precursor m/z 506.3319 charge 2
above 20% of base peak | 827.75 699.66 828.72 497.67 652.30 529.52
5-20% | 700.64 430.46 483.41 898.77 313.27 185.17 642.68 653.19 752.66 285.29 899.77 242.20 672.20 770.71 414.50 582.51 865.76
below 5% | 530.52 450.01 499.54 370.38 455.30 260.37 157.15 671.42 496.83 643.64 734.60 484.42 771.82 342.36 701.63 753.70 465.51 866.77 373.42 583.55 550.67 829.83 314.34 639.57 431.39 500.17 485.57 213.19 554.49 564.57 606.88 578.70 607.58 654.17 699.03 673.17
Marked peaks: 260.37 is y2 | 373.42 is y3 | 430.46 is y4 | 529.52 is y5 | 642.68 is y6 | 699.66 is y7 | 770.71 is y8 | 827.75 is y9 | 414.50 is y9²⁺ | 898.77 is y10 | 450.01 is y10²⁺ | 185.17 is b2 | 313.27 is b4 | 370.38 is b5 | 483.41 is b6 | 582.51 is b7 | 639.57 is b8 | 752.66 is b9 | 865.76 is b10 | 465.51 is b6-H2O | 734.60 is b9-H2O | 285.29 is a4 | 342.36 is a5 | 497.67 is p-H2O²⁺ | 431.39 is y4 M+1 | 484.42 is b6 M+1 | 530.52 is y5 M+1 | 583.55 is b7 M+1 | 643.64 is y6 M+1 | 700.64 is y7 M+1 | 771.82 is y8 M+1 | 828.72 is y9 M+1 | 866.77 is b10 M+1 | 899.77 is y10 M+1
Rank 1: LAGAGIVGILK
Confidence in the match: 99%
Competing matches: none
Monoisotopic mass: 1010.6488 Da | Intensity explained: 83% | Backbone bonds with an ion: 10 of 10 | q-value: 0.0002 | Order not shown by the fragments: none

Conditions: The sample was sourced from Selaginella moellendorffii. The sample: run type: fraction series; material: green tissue; extract: native protein extract, size exclusion chromatography; fraction: SEC fraction 23. Digestion enzyme: trypsin. Acquired on Orbitrap Fusion Lumos. Fragment masses are of low resolution, good to about 0.5 m/z.